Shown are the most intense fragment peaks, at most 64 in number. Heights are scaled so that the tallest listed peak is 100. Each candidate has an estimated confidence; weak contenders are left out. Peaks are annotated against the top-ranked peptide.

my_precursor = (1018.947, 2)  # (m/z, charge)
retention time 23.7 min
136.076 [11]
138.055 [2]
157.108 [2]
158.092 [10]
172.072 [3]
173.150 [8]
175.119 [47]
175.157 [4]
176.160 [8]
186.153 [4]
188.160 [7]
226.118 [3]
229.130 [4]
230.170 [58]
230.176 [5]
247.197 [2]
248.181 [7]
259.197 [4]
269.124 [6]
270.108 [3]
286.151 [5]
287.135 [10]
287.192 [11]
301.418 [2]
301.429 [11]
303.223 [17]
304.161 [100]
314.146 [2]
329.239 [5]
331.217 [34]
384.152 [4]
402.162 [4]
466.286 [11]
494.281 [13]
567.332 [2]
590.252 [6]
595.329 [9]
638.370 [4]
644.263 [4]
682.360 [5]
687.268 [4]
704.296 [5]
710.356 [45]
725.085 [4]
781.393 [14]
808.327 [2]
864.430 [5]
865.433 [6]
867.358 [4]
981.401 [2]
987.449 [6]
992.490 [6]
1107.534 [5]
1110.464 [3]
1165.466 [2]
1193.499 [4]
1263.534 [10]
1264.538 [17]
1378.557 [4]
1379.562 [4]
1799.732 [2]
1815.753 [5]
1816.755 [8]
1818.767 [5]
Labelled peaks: 175.12 [y(1) +R], 304.16 [y(2) +E], 590.25 [y(5) +GND], 704.30 [y(6) +N], 867.36 [y(7) +Y], 981.40 [y(8) +N], 331.22 [b(1) +[TMT6plex]-T], 494.28 [b(2) +Y], 595.33 [b(3) +T], 710.36 [b(4) +D], 781.39 [b(5) +A], 157.11 [y(1)-H2O], 158.09 [y(1)-NH3], 286.15 [y(2)-H2O], 287.14 [y(2)-NH3], 402.16 [y(3)-NH3], 687.27 [y(6)-NH3], 1263.53 [y(11)-CH4SO], 1378.56 [y(12)-CH4SO], 864.43 [b(6)-CH4SO], 992.49 [b(7)-CH4SO], 303.22 [a(1)], 466.29 [a(2)], 567.33 [a(3)], 682.36 [a(4)], 172.07 [int NG], 136.08 [Y immonium], 230.17 [tag ion], 1379.56 [y(12)-CH4SO 13C]
Plausible peptides: {"[TMT6plex]-TYTDAM[Oxidation]QNYNGNDER": "99%"}
PTMs: a TMT 6/10/11-plex tag on the N-terminus and oxidation on M6; Calculated monoisotopic mass: 2035.8744 Da; Intensity explained: 71%; Bonds covered: 11 of 14; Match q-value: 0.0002; Taxon: Mus musculus; Precursor neutral mass: 2035.879 Da

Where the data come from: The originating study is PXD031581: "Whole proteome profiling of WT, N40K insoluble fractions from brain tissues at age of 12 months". Taxonomy: Mus musculus. Recorded for this sample: run type: fraction series; material: hippocampus; time: 12 months of age; extract: RIPA-insoluble fraction (8 M urea, 2% SDS); tmt mix: wild type and N40K transgenic; fraction: 28. Protease for the digest: trypsin. Peptides were fragmented with HCD and the spectra were recorded on Q Exactive HF.